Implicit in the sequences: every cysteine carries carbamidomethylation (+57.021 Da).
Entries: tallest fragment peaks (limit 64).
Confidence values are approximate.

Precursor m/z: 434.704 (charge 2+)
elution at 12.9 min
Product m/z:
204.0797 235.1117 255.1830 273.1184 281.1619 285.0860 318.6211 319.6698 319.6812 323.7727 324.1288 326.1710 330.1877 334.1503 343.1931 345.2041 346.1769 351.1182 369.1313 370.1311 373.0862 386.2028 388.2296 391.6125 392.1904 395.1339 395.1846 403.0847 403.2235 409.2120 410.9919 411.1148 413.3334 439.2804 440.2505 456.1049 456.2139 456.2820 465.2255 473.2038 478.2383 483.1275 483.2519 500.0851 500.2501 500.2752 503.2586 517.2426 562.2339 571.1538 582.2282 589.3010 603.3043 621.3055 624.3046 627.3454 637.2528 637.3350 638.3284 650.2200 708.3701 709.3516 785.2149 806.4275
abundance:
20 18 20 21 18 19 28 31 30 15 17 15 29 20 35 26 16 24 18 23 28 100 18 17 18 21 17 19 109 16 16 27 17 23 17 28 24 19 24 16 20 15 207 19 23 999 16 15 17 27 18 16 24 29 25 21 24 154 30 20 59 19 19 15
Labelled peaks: 204.08 = a2 | 273.12 = y2-NH3 | 346.18 = y6-NH3²⁺ | 351.12 = b3-H2O | 369.13 = b3 | 386.20 = y3-NH3 | 403.22 = y3 | 483.25 = y4-NH3 | 500.28 = y4 | 637.34 = y5 | 708.37 = y6
Plausible peptides:
1. CAHPLDR - strong, 95%
Modified residues: only the fixed ones
Calculated mass: 867.4021 Da
Matched intensity: 61%
Bonds covered: 4 of 6
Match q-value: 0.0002
Observed mass: 867.393 Da
Stretches of unproven order: L5-R7

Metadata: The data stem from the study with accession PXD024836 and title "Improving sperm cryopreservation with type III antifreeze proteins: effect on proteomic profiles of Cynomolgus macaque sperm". Sample details: organism: Macaca fascicularis; material: sperm. Enzyme: trypsin. Measured on timsTOF Pro.